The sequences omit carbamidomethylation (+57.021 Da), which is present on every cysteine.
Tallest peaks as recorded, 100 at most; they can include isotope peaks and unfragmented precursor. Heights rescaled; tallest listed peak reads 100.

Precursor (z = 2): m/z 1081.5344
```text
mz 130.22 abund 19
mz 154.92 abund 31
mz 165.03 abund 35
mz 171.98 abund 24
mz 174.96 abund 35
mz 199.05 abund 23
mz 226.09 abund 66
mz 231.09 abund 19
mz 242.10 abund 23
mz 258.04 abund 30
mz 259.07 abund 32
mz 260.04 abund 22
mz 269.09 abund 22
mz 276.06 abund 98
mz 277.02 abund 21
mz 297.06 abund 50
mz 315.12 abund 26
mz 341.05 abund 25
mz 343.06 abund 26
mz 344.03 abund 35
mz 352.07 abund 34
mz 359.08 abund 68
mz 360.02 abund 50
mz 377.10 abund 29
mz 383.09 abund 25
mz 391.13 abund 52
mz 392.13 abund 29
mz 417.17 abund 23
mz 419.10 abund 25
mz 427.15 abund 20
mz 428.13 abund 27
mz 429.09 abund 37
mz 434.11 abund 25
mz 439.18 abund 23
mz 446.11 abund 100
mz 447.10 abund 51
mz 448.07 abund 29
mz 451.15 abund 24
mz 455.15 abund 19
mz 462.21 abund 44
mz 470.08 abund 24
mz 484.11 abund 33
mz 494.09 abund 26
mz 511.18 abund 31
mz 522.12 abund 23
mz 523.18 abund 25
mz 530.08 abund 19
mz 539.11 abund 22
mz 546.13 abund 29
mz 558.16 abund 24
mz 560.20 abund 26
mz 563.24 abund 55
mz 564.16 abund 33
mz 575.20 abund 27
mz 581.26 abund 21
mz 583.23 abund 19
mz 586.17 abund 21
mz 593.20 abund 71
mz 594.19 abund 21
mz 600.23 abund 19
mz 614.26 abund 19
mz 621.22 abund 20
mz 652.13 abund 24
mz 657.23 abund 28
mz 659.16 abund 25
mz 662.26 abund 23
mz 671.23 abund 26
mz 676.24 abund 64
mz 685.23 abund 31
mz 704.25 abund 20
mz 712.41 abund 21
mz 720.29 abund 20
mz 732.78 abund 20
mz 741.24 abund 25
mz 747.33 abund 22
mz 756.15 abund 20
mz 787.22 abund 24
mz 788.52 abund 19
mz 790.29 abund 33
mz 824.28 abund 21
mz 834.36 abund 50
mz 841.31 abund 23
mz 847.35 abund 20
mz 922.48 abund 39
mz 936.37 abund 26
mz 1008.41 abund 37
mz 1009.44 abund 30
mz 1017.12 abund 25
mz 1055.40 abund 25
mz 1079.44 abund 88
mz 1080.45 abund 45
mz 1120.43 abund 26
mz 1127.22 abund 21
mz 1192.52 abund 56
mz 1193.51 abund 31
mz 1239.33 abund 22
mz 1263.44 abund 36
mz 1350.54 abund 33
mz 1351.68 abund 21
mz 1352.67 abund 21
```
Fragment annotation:
y2 +LK	260.04
y3 +M	391.13
y4 +A	462.21
y5 +T	563.24
y6 +L	676.24
y7 +A	747.33
y8 +S	834.36
y10 +SS	1008.41
y11 +A	1079.44
y12 +I	1192.52
y13 +A	1263.44
y14 +S	1350.54
b2 +FQ	276.06
b3 +T	377.10
b5 +FG	581.26
b6 +C	741.24
y2-H2O	242.10
b2-H2O	258.04
b2-NH3	259.07
b3-H2O	359.08
a10	1055.40
y10 isotope	1009.44
y11 isotope	1080.45
y12 isotope	1193.51
y14 isotope	1351.68
Candidates:
* FQTFGCASAIASSSALTAMLK 0.99
Modified residues: only the fixed ones
Molecular formula: C94H152N24O30S2
Error: -0.2 ppm
Intensity explained: 33%
Backbone bonds with an ion: 16 of 20
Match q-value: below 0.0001
Observed mass: 2161.054 Da
Order not shown by the fragments: F1-Q2, F4-G5, L20-K21

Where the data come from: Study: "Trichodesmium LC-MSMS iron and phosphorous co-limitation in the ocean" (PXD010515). Origin (species): Trichodesmium erythraeum IMS101. Conditions of this sample: strain: IMS101. Peptides were produced with trypsin as the protease. The mass spectrometer was Orbitrap Fusion. Fragments were measured at unit resolution, so match them within 0.5 m/z.